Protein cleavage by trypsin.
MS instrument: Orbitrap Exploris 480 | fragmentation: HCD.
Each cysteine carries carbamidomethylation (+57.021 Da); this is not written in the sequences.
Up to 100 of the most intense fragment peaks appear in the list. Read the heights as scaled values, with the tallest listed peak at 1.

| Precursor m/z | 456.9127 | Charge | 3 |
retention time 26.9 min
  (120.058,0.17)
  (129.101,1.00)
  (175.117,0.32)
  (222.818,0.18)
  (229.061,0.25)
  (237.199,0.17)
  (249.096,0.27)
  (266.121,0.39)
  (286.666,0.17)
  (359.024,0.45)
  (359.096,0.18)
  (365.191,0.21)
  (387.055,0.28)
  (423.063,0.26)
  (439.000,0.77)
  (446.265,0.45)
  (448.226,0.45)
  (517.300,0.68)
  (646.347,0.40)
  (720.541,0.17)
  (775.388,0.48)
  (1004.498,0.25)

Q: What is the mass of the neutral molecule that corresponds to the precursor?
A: Mass (neutral) 1367.716 Da, computed as (m/z − 1.00728) × 3.

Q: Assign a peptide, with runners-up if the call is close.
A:
* HQVTKEEASAIR | 0.99

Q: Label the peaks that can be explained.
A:
y(5)	517.30
y(7)	775.39
y(4)	446.27
b(4)-H2O	448.23
y(6)	646.35
b(2)	266.12
y(1)	175.12
b(2)-NH3	249.10
b(3)	365.19

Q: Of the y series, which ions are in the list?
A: y1, y4, y5, y6 and y7.

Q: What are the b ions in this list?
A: b2 and b3.

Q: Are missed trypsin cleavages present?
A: 1 skipped, after K5.